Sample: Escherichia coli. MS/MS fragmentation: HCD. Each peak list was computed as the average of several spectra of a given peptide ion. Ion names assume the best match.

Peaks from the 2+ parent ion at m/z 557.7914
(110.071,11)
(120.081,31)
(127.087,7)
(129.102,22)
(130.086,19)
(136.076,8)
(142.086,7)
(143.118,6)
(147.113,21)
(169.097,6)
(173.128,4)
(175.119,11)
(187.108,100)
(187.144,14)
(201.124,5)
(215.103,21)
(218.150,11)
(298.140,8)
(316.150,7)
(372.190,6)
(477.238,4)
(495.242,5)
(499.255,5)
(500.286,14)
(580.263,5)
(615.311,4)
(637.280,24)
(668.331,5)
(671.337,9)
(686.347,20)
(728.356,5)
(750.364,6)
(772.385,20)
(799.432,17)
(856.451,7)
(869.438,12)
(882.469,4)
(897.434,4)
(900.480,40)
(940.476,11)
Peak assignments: Imm-F (120.081); y1-H2O+ (129.102); y1-NH3+ (130.086); y1+ (147.113); a2+ (187.108); y2-NH3+ (201.124); b2+ (215.103); y2+ (218.150); b3-H2O+ (298.140); b3+ (316.150); y5+ (615.311); b6+ (637.280); y6+ (686.347); b7+ (750.364); y7+ (799.432); a8+ (869.438); y8-H2O+ (882.469); b8+ (897.434); y8+ (900.480)
Peptide matches:
- DVTIADLFAK with a sodium ion in place of a proton (+21.982 Da) (unlocalised) | very strong
Protein's organism: Escherichia coli